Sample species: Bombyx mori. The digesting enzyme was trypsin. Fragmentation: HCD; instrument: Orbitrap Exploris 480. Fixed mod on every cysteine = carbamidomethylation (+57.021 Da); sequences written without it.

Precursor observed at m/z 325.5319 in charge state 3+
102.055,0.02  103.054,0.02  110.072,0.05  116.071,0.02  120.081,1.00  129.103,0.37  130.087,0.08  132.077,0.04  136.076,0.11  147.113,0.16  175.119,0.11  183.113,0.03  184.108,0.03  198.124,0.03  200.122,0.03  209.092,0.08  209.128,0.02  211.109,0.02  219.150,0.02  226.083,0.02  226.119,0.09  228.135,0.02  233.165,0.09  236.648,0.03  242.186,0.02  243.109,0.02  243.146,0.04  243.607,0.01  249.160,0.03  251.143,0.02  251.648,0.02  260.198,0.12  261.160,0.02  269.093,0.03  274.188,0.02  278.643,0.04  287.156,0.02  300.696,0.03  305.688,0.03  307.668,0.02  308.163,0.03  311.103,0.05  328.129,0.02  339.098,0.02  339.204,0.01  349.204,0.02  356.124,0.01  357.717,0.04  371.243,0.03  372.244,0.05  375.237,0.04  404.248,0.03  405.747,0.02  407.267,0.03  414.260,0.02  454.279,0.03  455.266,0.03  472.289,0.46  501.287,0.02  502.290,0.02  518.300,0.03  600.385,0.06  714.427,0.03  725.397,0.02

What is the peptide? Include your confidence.
  FLNKPTVR (secure)

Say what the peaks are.
120.081: imm. F
175.119: y1
228.135: y4-NH3^2
233.165: a2
236.648: y4^2
243.146: internal-NK
261.160: b2
274.188: y2
300.696: y5^2
349.204: y6-NH3^2
357.717: y6^2
375.237: y3
405.747: y7-NH3^2
414.260: y7^2
454.279: y4-H2O
455.266: y4-NH3
472.289: y4
600.385: y5
714.427: y6